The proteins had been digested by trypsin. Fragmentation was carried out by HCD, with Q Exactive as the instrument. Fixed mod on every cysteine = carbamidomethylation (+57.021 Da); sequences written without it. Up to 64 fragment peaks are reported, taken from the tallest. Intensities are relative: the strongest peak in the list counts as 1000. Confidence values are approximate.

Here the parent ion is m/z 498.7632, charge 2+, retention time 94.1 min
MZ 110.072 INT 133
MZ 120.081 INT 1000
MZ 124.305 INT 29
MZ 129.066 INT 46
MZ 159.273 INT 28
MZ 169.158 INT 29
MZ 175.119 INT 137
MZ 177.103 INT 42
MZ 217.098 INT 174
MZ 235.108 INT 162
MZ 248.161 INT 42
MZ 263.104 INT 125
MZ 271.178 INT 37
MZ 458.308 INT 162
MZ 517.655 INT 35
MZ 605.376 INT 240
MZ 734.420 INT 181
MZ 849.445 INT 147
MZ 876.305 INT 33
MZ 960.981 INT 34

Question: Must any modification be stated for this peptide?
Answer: Negative.

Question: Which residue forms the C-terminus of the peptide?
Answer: Arginine, symbol R.

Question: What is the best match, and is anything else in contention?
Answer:
- FDEFGIIR (0.99)

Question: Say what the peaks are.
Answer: 120.081 imm F; 605.376 y5; 734.420 y6; 235.108 a2; 458.308 y4; 849.445 y7; 175.119 y1; 263.104 b2; 271.178 y2-NH3

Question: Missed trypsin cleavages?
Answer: There are none.

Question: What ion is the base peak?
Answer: The peak at m/z 120.081 is the ion imm F, which here means the immonium ion of phenylalanine.

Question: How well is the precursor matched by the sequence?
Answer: Taking 498.7611 as the calculated m/z, the error equals +4.2 ppm.